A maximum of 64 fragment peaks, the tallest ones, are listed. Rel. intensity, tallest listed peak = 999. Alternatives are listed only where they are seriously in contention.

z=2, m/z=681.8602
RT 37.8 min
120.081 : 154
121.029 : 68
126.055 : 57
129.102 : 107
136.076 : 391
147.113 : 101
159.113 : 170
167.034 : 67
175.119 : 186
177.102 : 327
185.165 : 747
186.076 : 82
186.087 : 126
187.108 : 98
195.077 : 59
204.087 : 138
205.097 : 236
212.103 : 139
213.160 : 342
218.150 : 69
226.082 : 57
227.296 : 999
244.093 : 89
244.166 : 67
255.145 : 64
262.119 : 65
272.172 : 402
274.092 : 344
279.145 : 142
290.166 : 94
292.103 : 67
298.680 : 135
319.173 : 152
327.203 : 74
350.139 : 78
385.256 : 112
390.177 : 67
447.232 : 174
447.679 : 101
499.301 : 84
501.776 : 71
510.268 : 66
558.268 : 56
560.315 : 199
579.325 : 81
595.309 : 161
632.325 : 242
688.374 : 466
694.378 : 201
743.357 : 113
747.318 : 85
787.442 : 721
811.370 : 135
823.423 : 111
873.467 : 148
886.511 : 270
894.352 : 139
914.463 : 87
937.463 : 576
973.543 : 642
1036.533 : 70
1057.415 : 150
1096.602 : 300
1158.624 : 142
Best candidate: GFGQSVVQLQGSR (near certain)
Elemental formula: C58H95N19O19
Monoisotopic mass: 1361.7052 Da
Share of listed intensity explained: 32%
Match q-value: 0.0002
Neutral mass: 1361.706 Da
Residues whose order the peaks leave open: G1-F2, G11-S12
Peaks accounted for:
mz,ion
175.119,y1 +R
319.173,y3 +GS
447.232,y4 +Q
560.315,y5 +L
688.374,y6 +Q
787.442,y7 +V
886.511,y8 +V
973.543,y9 +S
1158.624,y11 +GQ
205.097,b2 +GF
262.119,b3 +G
390.177,b4 +Q
558.268,b6-H2O
177.102,a2
327.203,internal-VVQ
120.081,immonium F

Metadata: The sample was prepared from Homo sapiens. Digested with trypsin. Note that the data were acquired on Orbitrap Exploris 480 with HCD fragmentation.